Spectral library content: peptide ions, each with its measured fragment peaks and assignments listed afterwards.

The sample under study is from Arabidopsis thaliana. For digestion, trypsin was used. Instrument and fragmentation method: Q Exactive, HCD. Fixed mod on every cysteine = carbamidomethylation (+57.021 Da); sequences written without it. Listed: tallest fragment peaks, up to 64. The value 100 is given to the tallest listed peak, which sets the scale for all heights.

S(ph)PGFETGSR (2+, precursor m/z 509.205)
{110.071, 1},
{120.081, 12} imm F,
{129.102, 1},
{139.087, 7},
{153.066, 3},
{155.081, 2} int(PG),
{157.097, 1},
{159.113, 2},
{167.081, 6} b2-98,
{175.119, 2} y1,
{187.108, 2},
{207.113, 5},
{224.103, 63} b3-98,
{235.107, 1},
{249.123, 1} int(FE-28),
{265.058, 5} b2,
{277.118, 2} int(FE),
{300.134, 1},
{319.172, 4} y3,
{322.080, 2} b3,
{339.663, 1} y6-18^2,
{343.176, 3},
{348.669, 3} y6^2,
{371.171, 3} b4-98,
{415.693, 2},
{420.220, 15} y4,
{424.698, 5},
{425.706, 18} y8^2,
{441.153, 2},
{451.211, 5},
{460.217, 100} precursor-98^2,
{476.235, 4},
{476.569, 3},
{476.904, 2},
{500.204, 4} precursor-18^2,
{531.252, 3} y5-18,
{535.237, 2},
{535.571, 2},
{549.262, 19} y5,
{559.248, 2},
{567.896, 2},
{568.228, 1},
{584.259, 2},
{584.594, 1},
{613.269, 1},
{616.917, 2},
{617.252, 2},
{630.297, 1},
{645.929, 2},
{646.263, 2},
{678.320, 2} y6-18,
{696.331, 66} y6,
{753.352, 18} y7,
{758.836, 2},
{763.336, 2},
{793.843, 1},
{802.351, 3},
{848.389, 1},
{850.405, 3} y8
Conf.: near certain

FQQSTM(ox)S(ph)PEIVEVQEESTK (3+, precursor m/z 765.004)
{165.102, 15},
{183.112, 4},
{185.165, 8} int(IV-28),
{201.123, 9} int(VE-28),
{213.160, 6} int(IV),
{226.252, 8},
{227.103, 8} int(PE),
{229.118, 21} int(VE),
{248.160, 6} y2,
{258.109, 4} int(QE),
{259.108, 6} b2-17,
{276.134, 34} b2,
{296.124, 4},
{335.193, 18} y3,
{339.166, 4} int(EVQ-18),
{357.177, 5} int(EVQ),
{361.173, 4} y6^2,
{394.100, 5} int(S(ph)PE),
{404.193, 14} b3,
{410.706, 8} y7^2,
{439.198, 5},
{453.195, 7},
{464.235, 14} y4,
{491.224, 6} b4,
{503.719, 7},
{509.202, 4},
{517.716, 25},
{524.760, 14} y9^2,
{552.709, 4},
{556.250, 4},
{560.259, 12},
{566.703, 11},
{574.260, 16} b5-18,
{581.303, 5} y10^2,
{592.271, 4} b5,
{593.278, 28} y5,
{609.251, 5},
{623.246, 9},
{623.736, 5},
{623.793, 4},
{672.781, 4},
{688.313, 5},
{694.352, 7} y12^2,
{703.331, 6} y6-18,
{704.312, 12} y6-17,
{721.338, 47} y6,
{726.342, 4},
{728.863, 4} y13-98^2,
{732.343, 5} precursor-98^3,
{739.310, 10} b6,
{802.385, 5},
{808.329, 14} b7-98,
{820.405, 62} y7,
{931.437, 10} y8-18,
{949.447, 95} y8,
{951.938, 5},
{1012.497, 5},
{1034.424, 23} b9-98,
{1048.516, 100} y9,
{1132.401, 44} b9,
{1147.512, 15} b10-98,
{1161.599, 24} y10,
{1245.488, 14} b10,
{1246.466, 6}
Conf.: near certain

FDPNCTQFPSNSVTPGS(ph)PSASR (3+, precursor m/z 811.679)
{175.119, 5} y1,
{185.092, 5} int(PS),
{212.103, 11} int(PN),
{226.248, 22},
{235.108, 6} a2,
{262.151, 6} y2,
{263.103, 8} b2,
{281.125, 8} int(PSN-18),
{293.651, 12} y6-98^2,
{299.135, 8} int(PSN),
{322.080, 7} int(PGS(ph)),
{368.157, 13},
{370.688, 13} y8-98^2,
{372.134, 11} int(PNC),
{386.167, 9} int(PSNS),
{419.676, 94} y8^2,
{421.211, 5} y9-98^2,
{467.225, 9},
{470.200, 46} y9^2,
{485.237, 5} int(PSNSV),
{515.225, 6},
{517.273, 45} y5,
{533.237, 5},
{558.233, 8},
{567.238, 11},
{568.278, 7},
{586.285, 17} int(PSNSVT),
{601.240, 13} int(PNCTQ),
{634.230, 12} b5,
{643.317, 11} y7-98,
{663.326, 7} y14-98^2,
{667.300, 7},
{684.273, 4} y6,
{689.279, 7},
{689.781, 7},
{698.286, 9},
{703.311, 8} y14-18^2,
{712.314, 27} y14^2,
{718.642, 6},
{731.282, 5},
{733.353, 7},
{736.865, 5} y15-98^2,
{737.358, 5},
{740.369, 61} y8-98,
{741.294, 16} y7,
{748.310, 16} int(PNCTQF),
{758.383, 5},
{785.849, 24} y15^2,
{798.339, 4},
{838.346, 100} y8,
{841.419, 29} y9-98,
{845.318, 6} b7-18,
{846.313, 6} b7-17,
{863.336, 41} b7,
{921.382, 9} y9-18,
{939.393, 54} y9,
{992.388, 5} b8-18,
{993.377, 6} b8-17,
{1010.404, 54} b8,
{1038.462, 10} y10,
{1125.493, 7} y11,
{1377.557, 6} b12-18,
{1395.562, 6} b12,
{1595.678, 7} b14
Conf.: near certain